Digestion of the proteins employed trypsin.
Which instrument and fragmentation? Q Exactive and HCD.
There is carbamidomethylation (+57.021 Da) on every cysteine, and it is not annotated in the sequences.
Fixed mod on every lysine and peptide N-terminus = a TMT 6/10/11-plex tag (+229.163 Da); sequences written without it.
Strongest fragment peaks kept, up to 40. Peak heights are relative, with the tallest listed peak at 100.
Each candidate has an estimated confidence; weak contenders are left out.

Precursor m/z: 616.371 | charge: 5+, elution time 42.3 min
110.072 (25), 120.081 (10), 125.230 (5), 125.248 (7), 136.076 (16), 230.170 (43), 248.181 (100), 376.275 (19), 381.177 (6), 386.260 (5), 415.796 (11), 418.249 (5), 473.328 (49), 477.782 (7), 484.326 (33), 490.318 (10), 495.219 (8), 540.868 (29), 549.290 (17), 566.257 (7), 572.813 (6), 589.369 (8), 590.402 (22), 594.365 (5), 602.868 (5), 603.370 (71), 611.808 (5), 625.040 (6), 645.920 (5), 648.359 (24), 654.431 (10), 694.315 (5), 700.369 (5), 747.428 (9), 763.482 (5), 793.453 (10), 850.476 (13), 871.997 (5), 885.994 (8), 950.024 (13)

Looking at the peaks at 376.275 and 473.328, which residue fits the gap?
A difference of 97.053 is observed; it matches proline (P), residue mass 97.053.

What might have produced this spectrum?
#1 TSMVVTKPPGENAQVLHKPK (0.99)

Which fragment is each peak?
y1 (376.275), y2 (473.328), y3²⁺ (415.796), y4²⁺ (484.326), y5²⁺ (540.868), y6²⁺ (590.402), y7²⁺ (654.431), y13³⁺ (625.040), b2 (418.249), b3 (549.290), b4 (648.359), b5 (747.428), b7²⁺ (603.370), b11²⁺ (793.453), b12²⁺ (850.476), b13²⁺ (885.994), b14²⁺ (950.024), y7-NH3²⁺ (645.920), b7-H2O²⁺ (594.365), int(PPGE) (381.177), int(PPGEN) (495.219), int(PPGENA) (566.257), immonium H (110.072), intact tag (230.170)

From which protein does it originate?
Uncharacterized protein (A0A8C4ZQM6), residues 551 to 570 (other genes whose proteins hold it: 1).

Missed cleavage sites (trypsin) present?
No.

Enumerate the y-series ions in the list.
y1, y2, y3, y4, y5, y6, y7 and y13.

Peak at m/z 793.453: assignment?
m/z 793.453 represents b11²⁺, namely the first 11 residues (TSMVVTKPPGE), charge 2+.